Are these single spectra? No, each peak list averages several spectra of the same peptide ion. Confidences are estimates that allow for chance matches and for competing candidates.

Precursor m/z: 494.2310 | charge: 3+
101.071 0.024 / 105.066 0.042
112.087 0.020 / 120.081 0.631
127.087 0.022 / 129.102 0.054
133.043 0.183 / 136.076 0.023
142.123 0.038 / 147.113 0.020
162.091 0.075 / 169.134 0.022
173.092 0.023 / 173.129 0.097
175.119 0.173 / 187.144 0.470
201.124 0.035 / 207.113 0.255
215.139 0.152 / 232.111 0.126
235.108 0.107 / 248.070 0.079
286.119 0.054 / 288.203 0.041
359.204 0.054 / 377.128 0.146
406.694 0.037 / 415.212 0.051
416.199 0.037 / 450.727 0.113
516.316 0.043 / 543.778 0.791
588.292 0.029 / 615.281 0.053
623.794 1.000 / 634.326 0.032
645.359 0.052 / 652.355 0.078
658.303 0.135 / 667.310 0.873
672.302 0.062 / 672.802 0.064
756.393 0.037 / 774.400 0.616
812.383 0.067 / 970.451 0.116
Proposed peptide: FSC(cam)VSAC(cam)GPRPSR (prob. 99%)
Mods: carbamidomethylation on C3 and carbamidomethylation on C7; Chemical formula: C60H97N21O19S2; Cleavages seen: 7 of 12; Protein: Keratin, type II cuticular Hb3 (KRT83, P78385); Stretches of unproven order: V4-S5, C7-R10, P11-S12
Annotated peaks: 175.12 = y1, 359.20 = y3, 415.21 = y7^2, 450.73 = y8^2, 543.78 = y10^2, 623.79 = y11^2, 416.20 = y11^3, 667.31 = y12^2, 235.11 = b2, 652.36 = y6-17, 812.38 = y7-17, 406.69 = y7-17^2, 970.45 = y9-17, 615.28 = y11-17^2, 658.30 = y12-18^2, 377.13 = b3-18, 207.11 = a2, 248.07 = int. SC(cam), 112.09 = immonium R-17, 120.08 = immonium F, 133.04 = immonium C(cam)

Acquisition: The sample was prepared from Homo sapiens. Fragmentation type: HCD.